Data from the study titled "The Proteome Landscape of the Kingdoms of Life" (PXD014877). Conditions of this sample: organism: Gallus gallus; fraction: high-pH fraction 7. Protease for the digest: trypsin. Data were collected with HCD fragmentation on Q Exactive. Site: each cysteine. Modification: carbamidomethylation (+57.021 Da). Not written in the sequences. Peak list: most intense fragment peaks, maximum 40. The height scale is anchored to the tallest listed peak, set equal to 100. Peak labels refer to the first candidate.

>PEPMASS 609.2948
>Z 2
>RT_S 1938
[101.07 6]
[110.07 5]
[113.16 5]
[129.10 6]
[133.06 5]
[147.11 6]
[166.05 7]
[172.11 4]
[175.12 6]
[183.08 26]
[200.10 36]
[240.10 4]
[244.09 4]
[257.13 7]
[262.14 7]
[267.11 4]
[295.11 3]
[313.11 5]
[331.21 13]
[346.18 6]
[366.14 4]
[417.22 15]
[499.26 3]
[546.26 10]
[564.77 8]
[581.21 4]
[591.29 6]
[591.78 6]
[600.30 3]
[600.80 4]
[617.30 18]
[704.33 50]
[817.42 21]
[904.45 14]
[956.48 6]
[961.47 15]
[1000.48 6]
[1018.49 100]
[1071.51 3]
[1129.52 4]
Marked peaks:
175.12	y1+ +R
346.18	y3+ +GN
417.22	y4+ +A
546.26	y5+ +E
617.30	y6+ +A
704.33	y7+ +S
817.42	y8+ +L
904.45	y9+ +S
961.47	y10+ +G
1018.49	y11+ +G
200.10	b2+ +AQ
257.13	b3+ +G
1000.48	y11-H2O+
1129.52	y12-NH3+
564.77	y12-H2O++
183.08	b2-NH3+
240.10	b3-NH3+
172.11	a2+
101.07	Imm-Q
Matches:
1. AQGGSLSAEAGNR | 0.99
Formula: C47H80N18O20 | Matched intensity: 76% | Protein: Trafficking protein particle complex subunit 9 (TRAPPC9, A0A8V0XVF4) | Protein positions: 278-290 | Species: Gallus gallus | Stretches of unproven order: A1-Q2, G11-N12